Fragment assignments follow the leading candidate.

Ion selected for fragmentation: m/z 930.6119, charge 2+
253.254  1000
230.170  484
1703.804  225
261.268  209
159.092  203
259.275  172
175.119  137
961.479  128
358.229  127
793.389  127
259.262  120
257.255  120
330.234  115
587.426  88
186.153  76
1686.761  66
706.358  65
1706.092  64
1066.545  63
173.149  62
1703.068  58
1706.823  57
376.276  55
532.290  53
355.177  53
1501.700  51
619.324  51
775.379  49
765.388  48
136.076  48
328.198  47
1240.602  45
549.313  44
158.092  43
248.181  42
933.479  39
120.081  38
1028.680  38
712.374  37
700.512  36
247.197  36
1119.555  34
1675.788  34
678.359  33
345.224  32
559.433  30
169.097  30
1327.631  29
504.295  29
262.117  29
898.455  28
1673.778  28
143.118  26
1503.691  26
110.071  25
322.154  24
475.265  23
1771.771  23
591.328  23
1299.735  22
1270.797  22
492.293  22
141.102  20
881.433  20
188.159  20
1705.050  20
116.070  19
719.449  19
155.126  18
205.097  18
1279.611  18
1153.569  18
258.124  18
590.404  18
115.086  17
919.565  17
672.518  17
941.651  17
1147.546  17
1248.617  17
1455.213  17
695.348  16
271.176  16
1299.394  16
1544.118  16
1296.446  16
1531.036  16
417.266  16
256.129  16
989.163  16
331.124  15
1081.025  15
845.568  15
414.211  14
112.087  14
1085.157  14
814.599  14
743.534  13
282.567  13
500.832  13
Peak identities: 230.170 whole tag; 587.426 b1; 376.276 y1; 1028.680 b5; 700.512 b2; 559.433 a1; 1270.797 b7; 719.449 y4; 590.404 y3; 919.565 y6; 672.518 a2; 941.651 b4
Best candidate: (+229.16)-K(+229.16)ILQSLETLK(+229.16) - probable
Mods: a TMT 6/10/11-plex tag on the N-terminus, a TMT 6/10/11-plex tag on K1 and a TMT 6/10/11-plex tag on K10; Calculated mass: 1859.2064 Da; Matched intensity: 14%; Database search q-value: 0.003; Protein: Small ribosomal subunit protein eS19 (MGAL_10B044516, A0A8B6HL62); Neutral mass: 1859.209 Da
Probable co-eluting peptide: (+229.16)-QSSSSSPAWYGFGLR (2+, m/z 929.97): 175.119 y1; 345.224 y3; 492.293 y4; 532.290 b3; 549.313 y5; 619.324 b4; 706.358 b5; 712.374 y6; 793.389 b6; 898.455 y7; 961.479 b8; 1066.545 y9; 1153.569 y10; 1240.602 y11; 1327.631 y12; 1501.700 y14

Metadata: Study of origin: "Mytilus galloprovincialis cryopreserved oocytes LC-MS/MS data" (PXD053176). The sample was taken from Mytilus galloprovincialis. Experimental condition: material: oocytes; multiplexed conditions: seawater control, DMSO 1.5 M, ethylene glycol 1.5 M, each cryoprotectant with flash freezing or monitored slow freezing; fraction: 8. Protein digestion was performed with trypsin. Instrument = LTQ Orbitrap Elite.